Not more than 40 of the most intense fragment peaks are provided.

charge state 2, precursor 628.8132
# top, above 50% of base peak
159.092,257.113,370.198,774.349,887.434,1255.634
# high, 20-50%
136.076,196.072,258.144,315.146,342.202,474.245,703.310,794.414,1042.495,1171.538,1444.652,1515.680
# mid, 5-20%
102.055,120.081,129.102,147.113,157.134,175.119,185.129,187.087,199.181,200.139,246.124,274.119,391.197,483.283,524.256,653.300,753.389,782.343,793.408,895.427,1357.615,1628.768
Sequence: (fo)-VEIIANDQGNR
Match probability: 85%
Molecular formula: C51H85N17O20
Calculated mass: 1255.6157 Da
Mass error: -3.0 ppm
Explained intensity: 39%
Bond coverage: 6 of 10
Order taken from the database: V1-E2, N6-D7, Q8-N10
Labelled peaks:
- y1, 175.119
- y4, 474.245
- y6, 703.310
- y7, 774.349
- y8, 887.434
- b2, 257.113
- b3, 370.198
- b4, 483.283
- a3, 342.202
- imm E, 102.055

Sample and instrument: This one is from Arabidopsis thaliana. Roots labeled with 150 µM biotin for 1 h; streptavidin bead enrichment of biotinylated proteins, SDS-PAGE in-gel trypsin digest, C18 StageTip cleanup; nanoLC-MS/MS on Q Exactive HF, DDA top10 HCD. Sample conditions: strain: Col-0; material: root; treatment: biotin 150 µM, 1 h; extract: streptavidin pull-down of biotinylated proteins. Protease for the digest: trypsin. Acquisition was done on Q Exactive HF. Fragment m/z values are singly charged equivalents where a charge could be assigned, and as recorded otherwise.